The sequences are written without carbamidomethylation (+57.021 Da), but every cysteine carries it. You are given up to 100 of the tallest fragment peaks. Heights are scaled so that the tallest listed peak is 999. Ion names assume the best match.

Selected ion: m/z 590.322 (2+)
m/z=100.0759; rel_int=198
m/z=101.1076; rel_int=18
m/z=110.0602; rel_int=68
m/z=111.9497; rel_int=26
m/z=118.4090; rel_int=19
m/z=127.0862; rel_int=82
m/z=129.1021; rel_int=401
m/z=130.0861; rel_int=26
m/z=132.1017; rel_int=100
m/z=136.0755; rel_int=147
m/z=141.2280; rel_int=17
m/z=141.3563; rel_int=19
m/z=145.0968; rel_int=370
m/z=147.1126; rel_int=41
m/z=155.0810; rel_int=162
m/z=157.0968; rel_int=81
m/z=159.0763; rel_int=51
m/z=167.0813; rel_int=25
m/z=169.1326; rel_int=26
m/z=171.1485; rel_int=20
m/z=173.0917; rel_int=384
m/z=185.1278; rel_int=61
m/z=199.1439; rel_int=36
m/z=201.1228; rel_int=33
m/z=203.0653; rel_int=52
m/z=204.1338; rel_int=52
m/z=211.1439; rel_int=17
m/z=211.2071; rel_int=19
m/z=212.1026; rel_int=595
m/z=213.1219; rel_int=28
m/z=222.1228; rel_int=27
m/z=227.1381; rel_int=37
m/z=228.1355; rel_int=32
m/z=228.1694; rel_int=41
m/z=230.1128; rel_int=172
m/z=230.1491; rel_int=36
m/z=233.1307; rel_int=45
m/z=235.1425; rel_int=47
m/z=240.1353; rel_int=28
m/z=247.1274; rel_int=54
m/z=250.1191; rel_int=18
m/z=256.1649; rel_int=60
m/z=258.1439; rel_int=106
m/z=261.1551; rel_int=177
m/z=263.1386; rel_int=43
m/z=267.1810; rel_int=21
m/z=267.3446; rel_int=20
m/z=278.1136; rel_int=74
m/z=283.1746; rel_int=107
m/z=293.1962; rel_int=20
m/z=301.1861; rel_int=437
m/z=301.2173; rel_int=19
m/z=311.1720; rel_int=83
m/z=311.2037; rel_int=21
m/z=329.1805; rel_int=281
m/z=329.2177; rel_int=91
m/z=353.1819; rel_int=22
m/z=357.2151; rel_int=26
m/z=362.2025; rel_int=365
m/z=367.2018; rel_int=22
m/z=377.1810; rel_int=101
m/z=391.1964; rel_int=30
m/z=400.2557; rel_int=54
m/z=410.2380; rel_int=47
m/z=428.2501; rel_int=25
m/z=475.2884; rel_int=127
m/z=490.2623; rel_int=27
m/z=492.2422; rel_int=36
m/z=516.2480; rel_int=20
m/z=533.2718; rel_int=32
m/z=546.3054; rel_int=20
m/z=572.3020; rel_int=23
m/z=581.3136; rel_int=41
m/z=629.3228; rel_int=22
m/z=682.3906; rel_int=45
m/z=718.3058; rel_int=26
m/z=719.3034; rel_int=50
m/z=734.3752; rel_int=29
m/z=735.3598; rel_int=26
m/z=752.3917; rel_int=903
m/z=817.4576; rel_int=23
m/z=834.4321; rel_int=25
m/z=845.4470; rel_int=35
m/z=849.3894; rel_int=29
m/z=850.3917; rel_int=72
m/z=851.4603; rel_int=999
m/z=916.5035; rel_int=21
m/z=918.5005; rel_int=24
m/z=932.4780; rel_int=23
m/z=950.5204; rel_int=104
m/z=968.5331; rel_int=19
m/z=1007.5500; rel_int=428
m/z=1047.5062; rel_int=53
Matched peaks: {"101.1076": "imm K", "129.1021": "y1-H2O", "130.0861": "y1-NH3", "136.0755": "imm Y", "145.0968": "a2", "147.1126": "y1", "155.0810": "b2-H2O", "157.0968": "int(GV)", "159.0763": "int(TG)", "171.1485": "int(VV-CO)", "173.0917": "b2", "199.1439": "int(VV)", "204.1338": "y2", "212.1026": "b3-H2O", "228.1355": "int(NI)", "230.1128": "b3", "235.1425": "int(VY-CO)", "240.1353": "int(TGV-H2O)", "250.1191": "int(YN-CO)", "256.1649": "int(GVV)", "258.1439": "int(TGV)", "261.1551": "y3", "263.1386": "int(VY)", "278.1136": "int(YN)", "301.1861": "a4", "311.1720": "b4-H2O", "329.1805": "b4", "357.2151": "int(TGVV)", "362.2025": "y4", "377.1810": "int(VYN)", "391.1964": "int(YNI)", "400.2557": "a5", "410.2380": "b5-H2O", "428.2501": "b5", "475.2884": "y5", "490.2623": "int(VYNI)", "492.2422": "int(YNIT)", "572.3020": "y6-NH3", "581.3136": "prec-H2O++", "734.3752": "y7-H2O", "735.3598": "y7-NH3", "752.3917": "y7", "834.4321": "y8-NH3", "851.4603": "y8", "950.5204": "y9", "1007.5500": "y10"}
Putative IDs: {"ATGVVYNITGGK": "99%"}
Modifications: none; Elemental formula: C52H86N14O17; Theoretical neutral mass: 1178.6295 Da; Bonds covered: 9 of 11; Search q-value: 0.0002; Residues whose order the peaks leave open: A1-T2, Y6-N7

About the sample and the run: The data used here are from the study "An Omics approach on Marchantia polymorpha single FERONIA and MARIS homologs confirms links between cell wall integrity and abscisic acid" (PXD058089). Sample species: Marchantia polymorpha. The sample: run type: fraction series; material: thallus with rhizoids; pooled conditions: Tak-1, Tak-2, Mpfer-1, Mpmri-1; extract: strong cation exchange fractionation; fraction: SCX fraction 5. The digestion used trypsin. The spectra come from Q Exactive Plus, and fragmentation was by HCD.